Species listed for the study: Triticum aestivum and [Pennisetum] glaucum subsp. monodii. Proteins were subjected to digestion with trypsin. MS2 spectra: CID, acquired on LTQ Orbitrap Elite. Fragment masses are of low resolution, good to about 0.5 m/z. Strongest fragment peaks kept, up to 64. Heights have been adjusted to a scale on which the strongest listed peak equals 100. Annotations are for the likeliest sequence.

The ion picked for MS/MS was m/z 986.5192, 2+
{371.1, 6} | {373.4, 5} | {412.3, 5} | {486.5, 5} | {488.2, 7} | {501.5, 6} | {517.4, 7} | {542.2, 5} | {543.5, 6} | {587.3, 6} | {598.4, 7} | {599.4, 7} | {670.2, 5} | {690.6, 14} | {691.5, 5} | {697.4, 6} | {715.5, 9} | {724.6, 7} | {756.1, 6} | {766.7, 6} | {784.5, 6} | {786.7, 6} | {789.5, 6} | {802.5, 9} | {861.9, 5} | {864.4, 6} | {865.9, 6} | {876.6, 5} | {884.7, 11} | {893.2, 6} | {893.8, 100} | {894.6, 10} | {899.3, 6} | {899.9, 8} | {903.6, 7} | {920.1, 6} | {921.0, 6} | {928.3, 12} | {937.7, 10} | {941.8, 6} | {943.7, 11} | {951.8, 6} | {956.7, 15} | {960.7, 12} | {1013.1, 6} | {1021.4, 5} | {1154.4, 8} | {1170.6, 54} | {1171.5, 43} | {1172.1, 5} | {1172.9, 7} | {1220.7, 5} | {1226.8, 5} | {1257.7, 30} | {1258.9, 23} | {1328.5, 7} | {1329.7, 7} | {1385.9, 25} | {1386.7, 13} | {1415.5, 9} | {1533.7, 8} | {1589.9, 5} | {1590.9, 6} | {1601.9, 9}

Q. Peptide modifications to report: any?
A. The answer is no.

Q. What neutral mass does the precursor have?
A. First m/z − 1.00728, then × 2: 1971.024 Da.

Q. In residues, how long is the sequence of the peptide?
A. Residues: 20.

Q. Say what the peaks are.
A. y4 at 486.5, y5 at 543.5, y6 at 690.6, y7 at 789.5, y8 at 903.6, y9 at 960.7, y11 at 1170.6, y12 at 1257.7, y14 at 1385.9, y16 at 1589.9, y18^2 at 893.8, b6 at 587.3, b8 at 715.5, b9 at 802.5, b17 at 1601.9, y9-17 at 943.7, y18-18^2 at 884.7, y19-18^2 at 928.3, b8-18 at 697.4, b9-18 at 784.5, a5 at 412.3, y6 13C at 691.5, y11 13C at 1171.5, y14 13C at 1386.7, y16 13C at 1590.9

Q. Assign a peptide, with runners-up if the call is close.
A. VSPVGFGASPLGNVFGDVPR (0.99)